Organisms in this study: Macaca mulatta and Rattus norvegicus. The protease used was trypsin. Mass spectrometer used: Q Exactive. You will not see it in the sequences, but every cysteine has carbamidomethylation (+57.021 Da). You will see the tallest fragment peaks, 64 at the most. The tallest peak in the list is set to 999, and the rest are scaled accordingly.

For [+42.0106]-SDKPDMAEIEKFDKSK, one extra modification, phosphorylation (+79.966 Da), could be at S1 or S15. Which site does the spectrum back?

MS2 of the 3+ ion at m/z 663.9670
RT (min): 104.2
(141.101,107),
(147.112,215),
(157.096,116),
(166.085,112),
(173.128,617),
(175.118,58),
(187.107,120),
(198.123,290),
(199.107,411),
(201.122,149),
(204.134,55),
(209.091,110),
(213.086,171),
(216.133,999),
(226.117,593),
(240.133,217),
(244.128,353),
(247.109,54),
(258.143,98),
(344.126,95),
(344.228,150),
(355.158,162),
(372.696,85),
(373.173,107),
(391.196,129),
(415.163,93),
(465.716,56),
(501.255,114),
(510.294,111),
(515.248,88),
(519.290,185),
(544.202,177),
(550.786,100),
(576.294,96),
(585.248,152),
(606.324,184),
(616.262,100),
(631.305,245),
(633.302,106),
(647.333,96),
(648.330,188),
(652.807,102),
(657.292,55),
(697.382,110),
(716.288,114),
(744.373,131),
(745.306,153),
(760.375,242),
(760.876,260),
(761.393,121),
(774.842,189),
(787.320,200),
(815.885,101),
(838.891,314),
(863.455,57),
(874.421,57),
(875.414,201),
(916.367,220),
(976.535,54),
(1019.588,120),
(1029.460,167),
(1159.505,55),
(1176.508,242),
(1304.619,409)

b7+ at 787.320, b14++ at 838.891 and b8+ at 916.367: consistent with S15, not with S1. The modification is located at S15, i.e. [+42.0106]-SDKPDMAEIEKFDKS[+79.9663]K.

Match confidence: firm, 98%
Peak assignments:
147.11 y1+
216.13 y2-H3PO4+
344.13 PDM internal
344.23 y3-H3PO4+
355.16 b3-H2O+
373.17 b3+
391.20 KFD internal
415.16 PDMA internal
519.29 KFDK internal
544.20 PDMAE internal
585.25 b5+
606.32 y5-H3PO4+
631.31 precursor-H3PO4+++
657.29 PDMAEI internal
716.29 b6+
760.38 y13-H3PO4++
760.88 y13-H3PO4++ iso1
774.84 b13++
787.32 b7+
838.89 b14++
863.46 y7-H3PO4+
916.37 b8+
976.54 y8-H3PO4+
1029.46 b9+